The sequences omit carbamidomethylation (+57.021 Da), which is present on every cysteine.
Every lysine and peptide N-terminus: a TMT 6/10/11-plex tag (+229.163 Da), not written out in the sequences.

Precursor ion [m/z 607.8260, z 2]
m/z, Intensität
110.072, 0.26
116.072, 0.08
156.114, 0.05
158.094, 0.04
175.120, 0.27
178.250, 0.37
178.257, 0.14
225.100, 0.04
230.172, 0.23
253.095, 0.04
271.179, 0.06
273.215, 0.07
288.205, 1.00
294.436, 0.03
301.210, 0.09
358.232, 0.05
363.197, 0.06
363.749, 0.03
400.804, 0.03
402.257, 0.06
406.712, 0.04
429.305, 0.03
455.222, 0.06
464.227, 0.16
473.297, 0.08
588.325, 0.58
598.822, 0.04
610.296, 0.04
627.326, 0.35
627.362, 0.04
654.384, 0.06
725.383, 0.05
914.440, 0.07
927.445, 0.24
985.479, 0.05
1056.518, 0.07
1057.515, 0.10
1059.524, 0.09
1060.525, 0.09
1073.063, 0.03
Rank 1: ATADHSDLR
How sure: 99%
Mods: only the fixed ones; Matched intensity: 74%; Bond coverage: 8 of 8; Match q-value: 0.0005; Protein match: Alanine racemase (Dhaf_1342, B8G280); Protein's organism: Desulfitobacterium hafniense; Precursor neutral mass: 1213.637 Da
Peak labels: y1 +R (175.12) | y2 +L (288.21) | y5 +HSD (627.33) | y8 +TAD (914.44) | b1 +A (301.21) | b2 +T (402.26) | b3 +A (473.30) | b4 +D (588.33) | b5 +H (725.38) | b5^2 (363.20) | b6^2 +S (406.71) | b7 +D (927.45) | b7^2 (464.23) | y1-NH3 (158.09) | y2-NH3 (271.18) | y5-NH3 (610.30) | b7-H2O^2 (455.22) | a1 (273.22) | p-H2O^2 (598.82) | internal HS (225.10) | internal DH (253.10) | immonium H (110.07) | cleaved tag (230.17)

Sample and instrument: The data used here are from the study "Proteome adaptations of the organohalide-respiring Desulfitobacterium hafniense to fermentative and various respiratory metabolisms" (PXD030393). The origin of the sample is Desulfitobacterium hafniense DCB-2. Sample details: strain: DCB-2; material: cells; extract: OFF-Gel peptide fraction; fraction: 04. The enzyme used for digestion was trypsin. Instrument used: Orbitrap Fusion Lumos. Fragmentation used: HCD.